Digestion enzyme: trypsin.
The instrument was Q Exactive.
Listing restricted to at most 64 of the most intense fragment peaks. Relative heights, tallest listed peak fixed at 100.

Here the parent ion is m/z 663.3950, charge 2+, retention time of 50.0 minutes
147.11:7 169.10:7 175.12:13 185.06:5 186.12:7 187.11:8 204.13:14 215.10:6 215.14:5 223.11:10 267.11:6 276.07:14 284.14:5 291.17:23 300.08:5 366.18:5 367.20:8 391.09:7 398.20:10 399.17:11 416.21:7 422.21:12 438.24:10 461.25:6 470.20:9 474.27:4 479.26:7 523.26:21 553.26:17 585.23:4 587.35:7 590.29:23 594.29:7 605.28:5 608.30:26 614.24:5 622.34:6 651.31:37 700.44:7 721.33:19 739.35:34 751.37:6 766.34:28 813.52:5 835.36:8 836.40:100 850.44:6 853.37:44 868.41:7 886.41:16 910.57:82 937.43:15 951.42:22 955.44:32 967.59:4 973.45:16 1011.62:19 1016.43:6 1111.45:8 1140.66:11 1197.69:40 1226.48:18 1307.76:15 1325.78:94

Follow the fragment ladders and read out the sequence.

Precursor m/z = 663.3950, charge = 2+, neutral mass = 1324.775 Da.

y ladder, starting at 19.018 for water plus a proton, read from the C-terminus:
y1 175.12: +156.10 = R
y ion 474.27: +299.15 = a gap that may be L/I + W (this step gives no order)
y ion 587.35: +113.08 = L/I
y ion 700.44: +113.09 = L/I
y ion 813.52: +113.08 = L/I
y ion 910.57: +97.05 = P
y ion 1011.62: +101.05 = T
y ion 1140.66: +129.04 = E
y ion 1197.69: +57.03 = G
From the final y ion to the full peptide (MH+): 128.09 = K

For the b series, read from the N-terminus and start from a proton (1.007):
b2 186.12: +185.11 = a gap that may be G + K (this step gives no order)
b4 416.21: +230.09 = a gap that may be E + T, or M + V (this step gives no order)

So far the sequence reads KGETPLLL<gap 299.15>R, with masses in place of the unread parts. L is written for L/I.

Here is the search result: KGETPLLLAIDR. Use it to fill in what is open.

299.15: AID, 299.148 by calculation
The peptide's calculated mass is 1324.771 Da.

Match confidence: confident, 99%
What each peak is: b2-NH3 = 169.10, y1 = 175.12, b2 = 186.12, b4-H2O = 398.20, b4 = 416.21, y4 = 474.27, y5 = 587.35, y6 = 700.44, y7 = 813.52, y8 = 910.57, y9 = 1011.62, y10 = 1140.66, y11 = 1197.69, p = 1325.78
Looks chimeric with: EIVHEMFSYSDGATMSGK, 3+, precursor 663.63. Ions: y1 = 147.11, y2 = 204.13, y3 = 291.17, y4 = 422.21, b4 = 479.26, y5 = 523.26, y6 = 594.29, b5 = 608.30, y7 = 651.31, b6 = 739.35, y8 = 766.34, y9 = 853.37, b7 = 886.41, b8 = 973.45, y10 = 1016.43